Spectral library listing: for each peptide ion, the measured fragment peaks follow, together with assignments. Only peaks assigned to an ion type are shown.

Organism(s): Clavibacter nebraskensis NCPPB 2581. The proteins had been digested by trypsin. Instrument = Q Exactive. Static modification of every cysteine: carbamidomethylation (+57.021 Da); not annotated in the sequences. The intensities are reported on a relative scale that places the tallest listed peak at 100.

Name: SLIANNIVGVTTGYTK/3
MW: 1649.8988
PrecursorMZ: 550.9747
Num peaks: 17
173.128 5 a(2)
201.123 3 b(2)
248.160 2 y(2)
300.131 2 int(ANN)
314.209 2 b(3)
411.222 1 y(3)
413.216 2 int(IANN)
423.190 1 int(TTGY)
468.245 5 y(4)
569.292 9 y(5)
595.324 5 b(6)-H2O
596.306 10 b(6)-NH3
613.330 17 b(6)
670.339 26 y(6)
726.416 6 b(7)
826.428 100 y(8)
925.498 66 y(9)
Confidence: 99%

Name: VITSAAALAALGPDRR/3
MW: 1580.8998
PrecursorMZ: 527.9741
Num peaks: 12
175.118 1 y(1)
185.164 4 a(2)
213.159 2 b(2)
331.219 4 y(2)
428.243 1 y(8)²⁺
555.823 2 y(11)²⁺
591.342 10 y(12)²⁺
634.855 21 y(13)²⁺
685.379 100 y(14)²⁺
696.376 1 y(6)-NH3
741.921 2 y(15)²⁺
838.453 4 y(8)-NH3
Confidence: 99%

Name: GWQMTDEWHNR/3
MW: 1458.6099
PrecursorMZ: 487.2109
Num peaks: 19
101.071 1 imm. Q
159.092 3 imm. W
175.118 3 y(1)
216.113 17 a(2)
217.081 3 int(TD)
244.108 13 b(2)
272.135 3 y(2)-NH3
289.161 8 y(2)
306.653 2 y(4)²⁺
346.123 3 int(TDE)
362.167 5 y(5)-H2O²⁺
426.220 30 y(3)
428.686 2 y(6)²⁺
479.213 17 y(7)²⁺
599.750 44 y(9)-H2O²⁺
612.297 38 y(4)
741.336 41 y(5)
856.365 53 y(6)
957.415 100 y(7)
Confidence: 99%